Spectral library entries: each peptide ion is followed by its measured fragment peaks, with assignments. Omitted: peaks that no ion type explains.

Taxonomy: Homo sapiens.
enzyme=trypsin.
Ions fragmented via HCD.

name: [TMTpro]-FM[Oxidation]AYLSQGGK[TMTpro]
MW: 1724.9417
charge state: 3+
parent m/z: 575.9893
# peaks
120.081   40 [immonium F]
136.075   1000 [immonium Y]
198.088   36 [int SQ-H2O]
201.123   43 [int LS]
216.098   68 [int SQ]
226.165   30 [y1++]
305.215   135 [intact tag]
424.288   49 [a1+]
451.321   248 [y1+]
452.284   224 [b1+]
508.342   225 [y2+]
535.323   43 [b2-CH4SO+]
565.364   541 [y3+]
599.318   328 [b2+]
606.356   153 [b3-CH4SO+]
642.361   93 [a3+]
670.356   757 [b3+]
676.395   144 [y4-NH3+]
693.421   61 [y4+]
763.429   32 [y5-NH3+]
769.419   165 [b4-CH4SO+]
780.451   154 [y5+]
805.427   91 [a4+]
833.418   356 [b4+]
882.509   46 [b5-CH4SO+]
893.548   37 [y6+]
946.508   32 [b5+]
ID confidence: 99%

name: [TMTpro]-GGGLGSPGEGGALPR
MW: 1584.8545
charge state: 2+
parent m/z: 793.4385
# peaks
158.092   142 [y1-NH3+]
175.119   1000 [y1+]
255.145   489 [y2-NH3+]
272.171   334 [y2+]
305.215   172 [intact tag]
362.237   369 [b1+]
476.280   151 [b3+]
570.335   582 [y6+]
589.363   188 [b4+]
646.384   189 [b5+]
715.404   153 [b6-H2O+]
733.417   492 [b6+]
853.451   294 [y9+]
997.502   157 [y11+]
1112.568   339 [b11-H2O+]
ID confidence: 99%